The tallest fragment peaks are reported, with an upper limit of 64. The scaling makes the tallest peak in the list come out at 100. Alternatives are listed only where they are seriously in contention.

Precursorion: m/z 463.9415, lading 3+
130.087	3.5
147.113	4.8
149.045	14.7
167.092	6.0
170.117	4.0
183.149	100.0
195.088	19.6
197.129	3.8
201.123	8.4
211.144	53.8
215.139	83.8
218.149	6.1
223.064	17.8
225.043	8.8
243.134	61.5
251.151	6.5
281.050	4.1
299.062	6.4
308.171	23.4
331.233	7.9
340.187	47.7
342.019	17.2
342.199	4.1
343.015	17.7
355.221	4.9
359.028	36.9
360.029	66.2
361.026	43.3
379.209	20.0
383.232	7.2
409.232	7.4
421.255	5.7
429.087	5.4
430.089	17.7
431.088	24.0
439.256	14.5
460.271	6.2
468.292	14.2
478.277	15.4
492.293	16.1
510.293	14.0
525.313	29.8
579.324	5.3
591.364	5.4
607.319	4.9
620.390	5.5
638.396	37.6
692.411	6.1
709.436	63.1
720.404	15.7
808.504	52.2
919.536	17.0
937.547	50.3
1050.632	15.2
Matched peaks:
- 183.149: PL-28 internal
- 215.139: a2
- 709.436: y7
- 243.134: b2
- 211.144: PL internal
- 808.504: y8
- 937.547: y9
- 340.187: b3
- 638.396: y6
- 525.313: y5
- 308.171: LGH internal
- 379.209: ALGH internal
- 195.088: GH internal
- 919.536: y9-18
- 1050.632: y10
- 439.256: PLEV internal
- 468.292: y4
- 510.293: PLEVA internal
- 201.123: y2-17
- 331.233: y3
- 383.232: y11^3
- 251.151: HL internal
- 460.271: y9-18^2
- 692.411: y7-17
- 218.149: y2
- 167.092: GH-28 internal
- 421.255: LGHL internal
- 355.221: y7^2
- 147.113: y1
- 342.199: LEV internal
- 130.087: y1-17
Suggested sequence: IEPLEVALGHLAK
Certainty: very high, 99%
Monoisotopic mass: 1388.8028 Da; Mass error: -0.1 ppm; Intensity explained: 69%; Bonds covered: 11 of 12; From protein: Titin (Ttn, A2ASS6); Residues: 4350-4362; Stretches of unproven order: I1-E2

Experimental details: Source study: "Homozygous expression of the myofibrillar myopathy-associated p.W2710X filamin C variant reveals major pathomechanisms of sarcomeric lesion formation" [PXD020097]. Sampled organism(s): Mus musculus. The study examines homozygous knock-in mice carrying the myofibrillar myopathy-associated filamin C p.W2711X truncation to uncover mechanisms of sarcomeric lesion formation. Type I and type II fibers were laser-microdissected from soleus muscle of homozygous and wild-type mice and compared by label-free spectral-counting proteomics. The sample: material: soleus muscle fiber sarcoplasm, laser-microdissected; extract: tryptic digest. Enzyme used for proteolysis: trypsin. Spectra were acquired on Q Exactive.